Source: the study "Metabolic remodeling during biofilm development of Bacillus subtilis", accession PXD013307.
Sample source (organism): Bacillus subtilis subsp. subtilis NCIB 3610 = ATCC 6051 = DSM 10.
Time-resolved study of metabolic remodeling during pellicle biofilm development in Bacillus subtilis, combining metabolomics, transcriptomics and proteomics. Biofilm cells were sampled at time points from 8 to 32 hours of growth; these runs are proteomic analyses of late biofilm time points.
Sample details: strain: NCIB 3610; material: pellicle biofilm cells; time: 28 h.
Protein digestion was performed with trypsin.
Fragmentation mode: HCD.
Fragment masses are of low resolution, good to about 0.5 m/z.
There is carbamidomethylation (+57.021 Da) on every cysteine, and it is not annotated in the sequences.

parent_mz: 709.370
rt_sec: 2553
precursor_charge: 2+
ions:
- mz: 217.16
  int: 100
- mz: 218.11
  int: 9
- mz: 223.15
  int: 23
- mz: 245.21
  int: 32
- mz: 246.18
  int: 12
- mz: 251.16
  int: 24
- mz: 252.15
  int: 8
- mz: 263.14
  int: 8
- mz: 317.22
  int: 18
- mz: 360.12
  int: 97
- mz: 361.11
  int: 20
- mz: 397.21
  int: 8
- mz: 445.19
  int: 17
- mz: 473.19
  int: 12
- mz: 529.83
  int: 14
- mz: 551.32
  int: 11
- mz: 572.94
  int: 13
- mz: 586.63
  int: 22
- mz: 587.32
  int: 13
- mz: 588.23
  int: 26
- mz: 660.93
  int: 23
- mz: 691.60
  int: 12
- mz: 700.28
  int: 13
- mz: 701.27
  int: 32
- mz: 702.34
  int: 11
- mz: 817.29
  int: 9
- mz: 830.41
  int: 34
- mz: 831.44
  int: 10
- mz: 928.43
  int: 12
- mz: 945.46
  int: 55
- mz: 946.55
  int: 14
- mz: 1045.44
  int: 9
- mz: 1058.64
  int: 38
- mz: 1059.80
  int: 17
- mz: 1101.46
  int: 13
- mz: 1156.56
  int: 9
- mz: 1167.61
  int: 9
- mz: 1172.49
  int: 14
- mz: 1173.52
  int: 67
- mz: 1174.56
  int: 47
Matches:
#1 PFDIDEIRDAVK (firm, 99%)
Mods: none; Monoisotopic mass: 1416.7249 Da; Explained intensity: 83%; Protein match: Sporulation initiation phosphotransferase F (spo0F, P06628); Location: 105-116; Measured neutral mass: 1416.725 Da; Order taken from the database: I7-D9, V11-K12
Ions assigned: 246.18 -> y2, 317.22 -> y3, 701.27 -> y6, 830.41 -> y7, 945.46 -> y8, 1058.64 -> y9, 529.83 -> y9²⁺, 1173.52 -> y10, 587.32 -> y10²⁺, 660.93 -> y11²⁺, 245.21 -> b2, 360.12 -> b3, 473.19 -> b4, 1101.46 -> b9, 551.32 -> b9²⁺, 1172.49 -> b10, 928.43 -> y8-NH3, 1156.56 -> y10-NH3, 217.16 -> a2, 445.19 -> a4, 588.23 -> b5 or y5, 700.28 -> precursor-H2O²⁺, 361.11 -> b3 isotope, 702.34 -> y6 isotope, 831.44 -> y7 isotope, 946.55 -> y8 isotope, 1059.80 -> y9 isotope, 1174.56 -> y10 isotope